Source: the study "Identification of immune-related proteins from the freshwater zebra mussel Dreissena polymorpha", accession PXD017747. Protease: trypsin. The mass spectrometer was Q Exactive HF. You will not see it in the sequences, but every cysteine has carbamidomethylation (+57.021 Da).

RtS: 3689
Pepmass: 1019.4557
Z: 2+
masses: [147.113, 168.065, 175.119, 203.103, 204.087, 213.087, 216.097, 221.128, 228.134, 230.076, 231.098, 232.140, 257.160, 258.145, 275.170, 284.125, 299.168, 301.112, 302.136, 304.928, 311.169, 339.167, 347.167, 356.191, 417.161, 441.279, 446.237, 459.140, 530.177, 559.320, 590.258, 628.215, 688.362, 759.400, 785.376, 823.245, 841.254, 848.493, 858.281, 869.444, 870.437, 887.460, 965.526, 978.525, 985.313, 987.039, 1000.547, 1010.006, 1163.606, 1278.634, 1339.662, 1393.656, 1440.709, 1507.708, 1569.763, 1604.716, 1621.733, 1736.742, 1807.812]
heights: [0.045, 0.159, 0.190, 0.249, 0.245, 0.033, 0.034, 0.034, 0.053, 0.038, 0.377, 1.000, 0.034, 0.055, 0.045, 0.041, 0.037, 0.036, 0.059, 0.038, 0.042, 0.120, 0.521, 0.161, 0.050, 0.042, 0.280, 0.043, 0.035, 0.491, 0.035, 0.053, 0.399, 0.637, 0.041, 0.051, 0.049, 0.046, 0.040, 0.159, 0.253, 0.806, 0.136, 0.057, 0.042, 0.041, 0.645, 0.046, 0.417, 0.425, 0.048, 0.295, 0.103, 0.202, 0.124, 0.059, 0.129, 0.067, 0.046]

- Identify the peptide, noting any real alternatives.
  1. TEADNNDDYIQAELVDGR (confidence 99%)

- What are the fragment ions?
  175.119 is y1+ +R; 232.140 is y2+ +G; 347.167 is y3+ +D; 446.237 is y4+ +V; 559.320 is y5+ +L; 688.362 is y6+ +E; 759.400 is y7+ +A; 887.460 is y8+ +Q; 1000.547 is y9+ +I; 1163.606 is y10+ +Y; 1278.634 is y11+ +D; 1393.656 is y12+ +D; 1507.708 is y13+ +N; 1621.733 is y14+ +N; 1807.812 is y16+ +AD; 231.098 is b2+ +TE; 302.136 is b3+ +A; 417.161 is b4+ +D; 869.444 is y8-H2O+; 870.437 is y8-NH3+; 1604.716 is y14-NH3+; 213.087 is b2-H2O+; 284.125 is b3-H2O+; 628.215 is b6-NH3+; 858.281 is b8-NH3+; 203.103 is a2+; 230.076 is internal DN; 301.112 is internal ADN
Probable second peptide in the scan: LNAGIETNFDDKFNALQK [z=2] - 147.113 is y1+; 228.134 is b2+; 275.170 is y2+; 356.191 is b4+; 1339.662 is y11+; 1440.709 is y12+; 1569.763 is y13+